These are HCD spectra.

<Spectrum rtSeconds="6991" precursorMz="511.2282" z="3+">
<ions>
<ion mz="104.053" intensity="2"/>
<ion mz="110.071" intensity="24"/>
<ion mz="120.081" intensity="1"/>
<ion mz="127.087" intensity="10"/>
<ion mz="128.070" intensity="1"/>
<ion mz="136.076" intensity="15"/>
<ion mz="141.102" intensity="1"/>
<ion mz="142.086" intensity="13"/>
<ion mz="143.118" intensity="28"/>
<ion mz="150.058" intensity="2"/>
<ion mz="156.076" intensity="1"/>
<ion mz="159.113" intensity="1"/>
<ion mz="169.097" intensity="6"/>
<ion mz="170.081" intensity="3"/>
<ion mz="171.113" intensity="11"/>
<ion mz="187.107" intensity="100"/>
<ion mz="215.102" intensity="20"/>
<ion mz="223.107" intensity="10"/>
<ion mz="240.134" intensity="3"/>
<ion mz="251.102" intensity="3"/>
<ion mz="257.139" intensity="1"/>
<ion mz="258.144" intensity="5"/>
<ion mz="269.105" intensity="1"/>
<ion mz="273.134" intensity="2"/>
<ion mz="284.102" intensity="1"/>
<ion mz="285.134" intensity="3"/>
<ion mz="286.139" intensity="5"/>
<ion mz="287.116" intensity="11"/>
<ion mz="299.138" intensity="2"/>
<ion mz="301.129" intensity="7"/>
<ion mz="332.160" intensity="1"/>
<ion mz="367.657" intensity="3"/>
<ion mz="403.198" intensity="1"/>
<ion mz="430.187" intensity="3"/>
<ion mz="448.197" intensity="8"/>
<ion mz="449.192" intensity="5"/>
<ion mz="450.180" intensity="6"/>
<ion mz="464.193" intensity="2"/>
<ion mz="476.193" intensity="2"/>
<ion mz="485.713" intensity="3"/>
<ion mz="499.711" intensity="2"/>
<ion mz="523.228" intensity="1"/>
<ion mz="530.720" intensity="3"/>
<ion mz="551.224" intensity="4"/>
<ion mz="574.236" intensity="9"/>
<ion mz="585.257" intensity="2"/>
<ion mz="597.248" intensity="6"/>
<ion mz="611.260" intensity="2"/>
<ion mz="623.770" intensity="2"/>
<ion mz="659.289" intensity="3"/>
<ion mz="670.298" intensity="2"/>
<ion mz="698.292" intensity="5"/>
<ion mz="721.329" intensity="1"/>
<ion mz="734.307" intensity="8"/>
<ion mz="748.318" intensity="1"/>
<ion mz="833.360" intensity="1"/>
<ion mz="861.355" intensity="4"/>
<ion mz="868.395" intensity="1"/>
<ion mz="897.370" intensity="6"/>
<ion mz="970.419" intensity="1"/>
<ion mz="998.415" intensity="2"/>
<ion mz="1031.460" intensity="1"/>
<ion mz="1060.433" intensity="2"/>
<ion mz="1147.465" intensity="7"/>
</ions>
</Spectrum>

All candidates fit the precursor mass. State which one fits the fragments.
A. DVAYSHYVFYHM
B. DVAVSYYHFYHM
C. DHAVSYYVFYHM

B, that is, DVAVSYYHFYHM.

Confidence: 0.99
Identified fragments:
imm M 104.053
imm H 110.071
imm F 120.081
imm Y 136.076
int VA-28 143.118
y1 150.058
int VA 171.113
a2 187.107
b2 215.102
int SY-28 223.107
int SY 251.102
int HF-28 257.139
a3 258.144
y2-18 269.105
int YH-28 273.134
int HF 285.134
b3 286.139
y2 287.116
int YH 301.129
y5^2+ 367.657
int YHF 448.197
y6^2+ 449.192
y3 450.180
int YYH 464.193
y7^2+ 530.720
int SYYH 551.224
y8^2+ 574.236
int HFYH 585.257
y4 597.248
int YYHF 611.260
y9^2+ 623.770
y10^2+ 659.289
y5 734.307
y6 897.370
y7 1060.433
y8 1147.465